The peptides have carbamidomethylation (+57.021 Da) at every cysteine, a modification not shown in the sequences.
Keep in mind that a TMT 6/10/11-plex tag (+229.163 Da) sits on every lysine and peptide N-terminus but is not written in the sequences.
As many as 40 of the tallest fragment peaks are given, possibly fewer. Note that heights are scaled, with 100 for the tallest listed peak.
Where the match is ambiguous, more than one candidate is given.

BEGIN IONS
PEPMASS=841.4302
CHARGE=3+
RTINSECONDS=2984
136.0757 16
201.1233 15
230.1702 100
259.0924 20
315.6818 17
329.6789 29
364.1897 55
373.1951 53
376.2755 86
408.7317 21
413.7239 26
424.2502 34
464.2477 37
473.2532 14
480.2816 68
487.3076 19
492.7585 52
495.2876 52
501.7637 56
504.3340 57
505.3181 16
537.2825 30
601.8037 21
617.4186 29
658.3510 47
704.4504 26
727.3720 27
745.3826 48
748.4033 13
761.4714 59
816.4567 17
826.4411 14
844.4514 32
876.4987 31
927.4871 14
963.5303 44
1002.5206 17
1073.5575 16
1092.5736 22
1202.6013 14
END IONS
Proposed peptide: GHAYSVTGAEEVESN(deam)GSLQK
Estimated probability: 99%
Mods: deamidation on N15
Formula: C102[13C]8H174N26[15N]2O39
Calculated monoisotopic mass: 2521.2702 Da
Matched intensity: 90%
Backbone bonds with an ion: 17 of 19
Protein: Calpain-2 catalytic subunit (CAPN2, P17655)
Residues: 261-280
Organism: Homo sapiens
Precursor neutral mass: 2521.269 Da
Residues the ladder does not order: G1-H2, E11-V12
Fragment matches:
| m/z | ion |
|---|---|
| 376.2755 | y(1) |
| 504.3340 | y(2) |
| 617.4186 | y(3) |
| 704.4504 | y(4) |
| 761.4714 | y(5) |
| 876.4987 | y(6) |
| 963.5303 | y(7) |
| 1092.5736 | y(8) |
| 424.2502 | b(2) |
| 495.2876 | b(3) |
| 658.3510 | b(4) |
| 329.6789 | b(4)++ |
| 745.3826 | b(5) |
| 373.1951 | b(5)++ |
| 844.4514 | b(6) |
| 473.2532 | b(7)++ |
| 1002.5206 | b(8) |
| 501.7637 | b(8)++ |
| 1073.5575 | b(9) |
| 537.2825 | b(9)++ |
| 1202.6013 | b(10) |
| 601.8037 | b(10)++ |
| 487.3076 | y(2)-NH3 |
| 727.3720 | b(5)-H2O |
| 364.1897 | b(5)-H2O++ |
| 826.4411 | b(6)-H2O |
| 413.7239 | b(6)-H2O++ |
| 927.4871 | b(7)-H2O |
| 464.2477 | b(7)-H2O++ |
| 492.7585 | b(8)-H2O++ |
| 816.4567 | a(6) |
| 201.1233 | internal-VT |
| 259.0924 | internal-EE |
| 136.0757 | imm Y |
| 230.1702 | whole tag |

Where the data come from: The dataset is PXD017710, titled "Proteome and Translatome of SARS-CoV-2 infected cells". The sample was obtained from Homo sapiens. Recorded for this sample: run type: fraction series; material: cells; fraction: 3. The proteins had been digested by trypsin. Instrument = Q Exactive HF; fragmentation = HCD.